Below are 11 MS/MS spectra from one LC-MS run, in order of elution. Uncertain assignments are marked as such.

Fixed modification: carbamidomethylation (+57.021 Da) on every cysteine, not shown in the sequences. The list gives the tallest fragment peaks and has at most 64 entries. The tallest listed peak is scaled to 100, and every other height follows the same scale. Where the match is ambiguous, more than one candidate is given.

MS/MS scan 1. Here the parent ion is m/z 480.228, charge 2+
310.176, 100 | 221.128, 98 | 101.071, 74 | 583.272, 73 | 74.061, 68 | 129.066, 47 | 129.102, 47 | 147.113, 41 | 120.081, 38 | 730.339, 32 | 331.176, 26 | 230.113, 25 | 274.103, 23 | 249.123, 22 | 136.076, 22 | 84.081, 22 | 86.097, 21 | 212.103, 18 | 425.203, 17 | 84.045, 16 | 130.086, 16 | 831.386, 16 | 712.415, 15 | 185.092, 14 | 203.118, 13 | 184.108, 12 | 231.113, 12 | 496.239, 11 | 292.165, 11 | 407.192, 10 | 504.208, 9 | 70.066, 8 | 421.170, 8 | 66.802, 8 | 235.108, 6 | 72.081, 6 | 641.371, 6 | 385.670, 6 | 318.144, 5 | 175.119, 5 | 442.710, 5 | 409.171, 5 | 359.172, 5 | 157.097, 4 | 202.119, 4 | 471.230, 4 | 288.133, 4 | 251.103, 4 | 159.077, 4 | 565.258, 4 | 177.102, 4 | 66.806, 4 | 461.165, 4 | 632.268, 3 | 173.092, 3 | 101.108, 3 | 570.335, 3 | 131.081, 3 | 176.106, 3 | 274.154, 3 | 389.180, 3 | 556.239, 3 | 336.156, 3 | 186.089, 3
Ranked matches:
1. GATFSADYK [99%]
Species: Caulobacter vibrioides
Residues whose order the peaks leave open: G1-A2
Marked peaks: 74.061 imm(T), 84.081 imm(K-NH3), 101.071 a2, 101.108 imm(K), 120.081 imm(F), 129.066 b2, 129.102 y1-H2O, 130.086 y1-NH3, 131.081 int. SA-CO, 136.076 imm(Y), 147.113 y1, 159.077 int. SA, 173.092 int. AT, 202.119 a3, 212.103 b3-H2O, 221.128 int. TF-CO, 230.113 b3, 231.113 int. TF-H2O, 235.108 int. FS, 249.123 int. TF, 274.103 int. SAD, 292.165 y2-H2O, 310.176 y2, 318.144 int. TFS-H2O, 336.156 int. TFS, 359.172 b4-H2O, 407.192 y3-H2O, 421.170 int. FSAD, 425.203 y3, 442.710 y8-H2O++, 496.239 y4, 565.258 y5-H2O, 583.272 y5, 632.268 b7-H2O, 730.339 y6, 831.386 y7

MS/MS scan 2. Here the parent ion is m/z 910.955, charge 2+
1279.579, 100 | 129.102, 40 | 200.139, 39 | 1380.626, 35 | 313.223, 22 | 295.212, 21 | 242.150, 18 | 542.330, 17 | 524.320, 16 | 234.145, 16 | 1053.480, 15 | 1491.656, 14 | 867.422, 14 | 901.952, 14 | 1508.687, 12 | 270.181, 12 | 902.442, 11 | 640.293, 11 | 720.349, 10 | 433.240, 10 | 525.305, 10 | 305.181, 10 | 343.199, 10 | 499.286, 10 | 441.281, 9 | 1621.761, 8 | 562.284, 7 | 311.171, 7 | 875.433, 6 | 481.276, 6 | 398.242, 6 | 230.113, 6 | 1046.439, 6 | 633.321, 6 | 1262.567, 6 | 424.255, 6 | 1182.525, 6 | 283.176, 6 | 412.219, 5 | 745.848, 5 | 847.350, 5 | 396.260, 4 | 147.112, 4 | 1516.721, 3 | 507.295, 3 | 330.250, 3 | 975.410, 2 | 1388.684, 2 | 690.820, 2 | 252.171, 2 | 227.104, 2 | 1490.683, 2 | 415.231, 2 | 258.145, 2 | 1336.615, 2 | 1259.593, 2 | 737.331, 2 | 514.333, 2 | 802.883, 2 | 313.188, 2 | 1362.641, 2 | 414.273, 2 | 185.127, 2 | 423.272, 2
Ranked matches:
1. AKIQTPEGEFSAEQASK [99%]
Species: Caulobacter vibrioides
Residues whose order the peaks leave open: G8-E9
Marked peaks: 129.102 y1-H2O, 147.112 y1, 200.139 b2, 227.104 int. PE, 230.113 int. QT, 234.145 y2, 242.150 int. IQ, 295.212 b3-H2O, 305.181 y3, 313.223 b3, 343.199 int. IQT, 415.231 y4-H2O, 423.272 b4-H2O, 424.255 b4-NH3, 433.240 y4, 441.281 b4, 514.333 a5, 524.320 b5-H2O, 525.305 b5-NH3, 542.330 b5, 562.284 y5, 633.321 y6, 640.293 y12++, 690.820 y13++, 720.349 y7, 745.848 y14-H2O++, 802.883 y15-NH3++, 867.422 y8, 875.433 y16++, 901.952 prec-H2O++, 902.442 prec-NH3++, 1053.480 y10, 1182.525 y11, 1262.567 y12-NH3, 1279.579 y12, 1380.626 y13, 1388.684 b13, 1490.683 y14-H2O, 1491.656 y14-NH3, 1508.687 y14, 1516.721 b14, 1621.761 y15

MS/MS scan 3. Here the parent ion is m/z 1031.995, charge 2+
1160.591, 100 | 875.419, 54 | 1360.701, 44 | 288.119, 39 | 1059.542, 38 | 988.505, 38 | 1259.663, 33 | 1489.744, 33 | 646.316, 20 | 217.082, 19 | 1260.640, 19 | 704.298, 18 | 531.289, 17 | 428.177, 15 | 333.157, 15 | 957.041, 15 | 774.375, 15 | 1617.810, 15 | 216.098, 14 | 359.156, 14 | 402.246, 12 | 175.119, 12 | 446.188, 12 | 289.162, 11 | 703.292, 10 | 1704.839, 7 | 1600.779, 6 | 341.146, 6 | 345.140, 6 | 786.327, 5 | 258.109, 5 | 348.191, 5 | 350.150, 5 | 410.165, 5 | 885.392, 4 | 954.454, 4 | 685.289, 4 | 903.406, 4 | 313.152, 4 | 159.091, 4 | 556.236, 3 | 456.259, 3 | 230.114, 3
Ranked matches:
1. TDAASQETVTALTQDELNR [99%]
Species: Caulobacter vibrioides
Residues whose order the peaks leave open: T1-D2
Marked peaks: 175.119 y1, 216.098 int. SQ, 217.082 b2, 230.114 int. TQ, 258.109 int. QE, 288.119 b3, 289.162 y2, 341.146 b4-H2O, 345.140 int. SQE, 359.156 b4, 402.246 y3, 428.177 b5-H2O, 446.188 b5, 531.289 y4, 556.236 b6-H2O, 646.316 y5, 703.292 b7, 774.375 y6, 786.327 b8-H2O, 875.419 y7, 885.392 b9-H2O, 903.406 b9, 988.505 y8, 1059.542 y9, 1160.591 y10, 1259.663 y11, 1360.701 y12, 1489.744 y13, 1600.779 y14-NH3, 1617.810 y14, 1704.839 y15

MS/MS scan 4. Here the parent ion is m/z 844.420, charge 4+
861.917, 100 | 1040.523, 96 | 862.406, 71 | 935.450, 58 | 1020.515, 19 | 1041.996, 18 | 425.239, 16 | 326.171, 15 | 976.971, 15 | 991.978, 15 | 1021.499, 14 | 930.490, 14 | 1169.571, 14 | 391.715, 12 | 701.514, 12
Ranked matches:
1. IVDPLVDDVAEEPLFPENNYYEERRPQK [60%]
Marked peaks: 326.171 int. DPL, 425.239 b4, 861.917 y13++, 935.450 y14++, 991.978 y15++, 1040.523 y16++, 1169.571 y18++

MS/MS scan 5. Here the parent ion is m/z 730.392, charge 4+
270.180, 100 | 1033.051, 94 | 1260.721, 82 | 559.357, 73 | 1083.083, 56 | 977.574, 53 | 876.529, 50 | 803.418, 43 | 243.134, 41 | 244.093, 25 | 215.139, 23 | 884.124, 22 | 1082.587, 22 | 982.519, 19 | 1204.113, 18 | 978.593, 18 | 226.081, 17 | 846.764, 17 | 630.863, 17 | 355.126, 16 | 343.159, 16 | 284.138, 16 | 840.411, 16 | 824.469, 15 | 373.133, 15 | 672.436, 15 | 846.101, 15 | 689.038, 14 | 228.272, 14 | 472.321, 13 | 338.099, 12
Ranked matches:
1. LGVLENEVTTCDKAKPWTFGISALIR [90%]
Species: Caulobacter vibrioides
Residues whose order the peaks leave open: L1-V3, N6-E7, T10-K15, P16-W17, F19-G20, A23-R26
Marked peaks: 215.139 int. LE-CO, 226.081 int. EN-H2O, 243.134 int. LE, 244.093 int. EN, 270.180 b3, 284.138 int. PW, 343.159 int. NEV, 355.126 int. ENE-H2O, 373.133 int. ENE, 472.321 y4, 559.357 y5, 630.863 y11++, 672.436 y6, 689.038 y18+++, 846.101 y22+++, 876.529 y8, 977.574 y9, 982.519 y17++, 1033.051 y18++, 1082.587 y19++, 1083.083 y19++ M+1, 1204.113 y21++, 1260.721 y11

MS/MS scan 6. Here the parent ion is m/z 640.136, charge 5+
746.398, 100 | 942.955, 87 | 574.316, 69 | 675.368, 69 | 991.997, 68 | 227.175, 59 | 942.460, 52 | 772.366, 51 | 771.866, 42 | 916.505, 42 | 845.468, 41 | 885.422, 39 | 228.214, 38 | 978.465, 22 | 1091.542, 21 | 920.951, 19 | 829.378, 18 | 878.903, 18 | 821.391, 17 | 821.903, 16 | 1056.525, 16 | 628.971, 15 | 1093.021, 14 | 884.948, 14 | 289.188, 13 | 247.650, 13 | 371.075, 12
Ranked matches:
1. LLDPPLHEFLPHTEEDVQAVAVATGLDAAK [90%]
Species: Caulobacter vibrioides
Residues whose order the peaks leave open: D3-E15, Q18-A19, G25-D27, A28-K30
Marked peaks: 227.175 b2, 289.188 y3, 574.316 y6, 675.368 y7, 746.398 y8, 845.468 y9, 884.948 b15++, 916.505 y10, 942.460 b16++, 942.955 b16++ M+1, 991.997 b17++, 1091.542 b19++

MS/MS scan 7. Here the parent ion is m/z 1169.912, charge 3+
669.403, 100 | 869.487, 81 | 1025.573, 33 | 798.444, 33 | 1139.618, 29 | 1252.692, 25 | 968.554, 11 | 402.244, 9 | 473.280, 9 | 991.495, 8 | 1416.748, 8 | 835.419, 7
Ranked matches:
1. TTLNELYGVSLNSDQEAQEYLNGVAEPVANIR [90%]
Species: Caulobacter vibrioides
Residues whose order the peaks leave open: T1-Y7, G8-V9, S10-Y20, P27-V28, N30-R32
Marked peaks: 402.244 y3, 473.280 y4, 669.403 y6, 798.444 y7, 835.419 b7, 869.487 y8, 968.554 y9, 991.495 b9, 1025.573 y10, 1139.618 y11, 1252.692 y12

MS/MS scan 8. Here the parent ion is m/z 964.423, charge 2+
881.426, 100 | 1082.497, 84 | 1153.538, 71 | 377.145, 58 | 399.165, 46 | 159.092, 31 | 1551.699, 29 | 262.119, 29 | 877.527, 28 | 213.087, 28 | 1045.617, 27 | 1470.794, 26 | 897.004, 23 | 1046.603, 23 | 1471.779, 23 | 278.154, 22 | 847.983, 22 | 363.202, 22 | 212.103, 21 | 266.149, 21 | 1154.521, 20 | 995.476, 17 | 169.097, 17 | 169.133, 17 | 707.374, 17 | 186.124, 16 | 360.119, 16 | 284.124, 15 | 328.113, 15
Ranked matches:
1. FNDPDWASNPMFDLMK [90%]
Species: Caulobacter vibrioides
Residues whose order the peaks leave open: F1-N2, P4-W6, P10-L14, M15-K16
Marked peaks: 159.092 imm(W), 212.103 int. NP, 213.087 int. DP, 262.119 b2, 278.154 y2, 328.113 int. DPD, 360.119 b3-NH3, 377.145 b3, 399.165 int. PDW, 881.426 y7, 995.476 y8, 1082.497 y9, 1153.538 y10, 1551.699 y13

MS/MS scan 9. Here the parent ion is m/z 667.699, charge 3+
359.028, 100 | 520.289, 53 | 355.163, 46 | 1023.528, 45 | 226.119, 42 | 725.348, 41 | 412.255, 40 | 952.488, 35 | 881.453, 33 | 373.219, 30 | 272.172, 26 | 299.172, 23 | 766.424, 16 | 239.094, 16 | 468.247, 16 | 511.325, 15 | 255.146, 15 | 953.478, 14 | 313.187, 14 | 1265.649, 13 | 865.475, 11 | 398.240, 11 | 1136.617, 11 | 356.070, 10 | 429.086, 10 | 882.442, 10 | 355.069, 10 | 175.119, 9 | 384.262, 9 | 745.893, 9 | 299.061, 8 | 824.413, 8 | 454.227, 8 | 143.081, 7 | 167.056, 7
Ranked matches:
1. AAIGVVPQELAADVFFTPR [99%]
Species: Caulobacter vibrioides
Residues whose order the peaks leave open: I3-G4, P7-Q8, V14-F15
Marked peaks: 143.081 b2, 175.119 y1, 226.119 int. PQ, 255.146 y2-NH3, 272.172 y2, 313.187 b4, 355.163 int. PQE, 373.219 y3, 384.262 a5, 412.255 b5, 454.227 int. VPQE, 468.247 int. PQEL, 511.325 b6, 520.289 y4, 745.893 y13++, 766.424 y6, 865.475 b9, 881.453 y7, 952.488 y8, 1023.528 y9, 1136.617 y10, 1265.649 y11

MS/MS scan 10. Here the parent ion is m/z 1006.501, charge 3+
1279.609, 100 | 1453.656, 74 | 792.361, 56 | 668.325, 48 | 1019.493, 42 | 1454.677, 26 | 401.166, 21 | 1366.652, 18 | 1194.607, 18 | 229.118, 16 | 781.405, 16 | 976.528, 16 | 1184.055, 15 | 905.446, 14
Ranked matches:
1. GDIDPGLLANDLVTAVSSPYNLSSGWAER [90%]
Species: Caulobacter vibrioides
Residues whose order the peaks leave open: G1-D4, P5-L7, A9-L12, V13-V16, P19-Y20, S23-R29
Marked peaks: 229.118 int. DI, 401.166 b4, 668.325 b7, 781.405 b8, 792.361 y7, 905.446 y8, 1019.493 y9, 1194.607 b12, 1279.609 y11, 1366.652 y12, 1453.656 y13

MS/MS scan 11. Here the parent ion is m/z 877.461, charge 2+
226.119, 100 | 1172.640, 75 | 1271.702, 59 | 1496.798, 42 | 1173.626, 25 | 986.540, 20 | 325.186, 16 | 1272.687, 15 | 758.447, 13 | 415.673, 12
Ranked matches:
1. EQPQVWDILEEVIR [90%]
Species: Caulobacter vibrioides
Residues whose order the peaks leave open: E1-Q2, P3-Q4, D7-I8, L9-R14
Marked peaks: 226.119 int. QP, 325.186 int. PQV, 758.447 y6, 986.540 y8, 1172.640 y9, 1271.702 y10, 1496.798 y12

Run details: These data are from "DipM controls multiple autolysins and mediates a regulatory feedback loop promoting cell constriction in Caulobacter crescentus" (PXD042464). Organism: Caulobacter vibrioides. Conditions of this sample: strain: NA1000 derivative; material: cells; extract: anti-FLAG co-immunoprecipitation after formaldehyde crosslinking. Cleavage enzyme: trypsin. The mass spectrometer used was Q Exactive Plus, with HCD as the fragmentation method.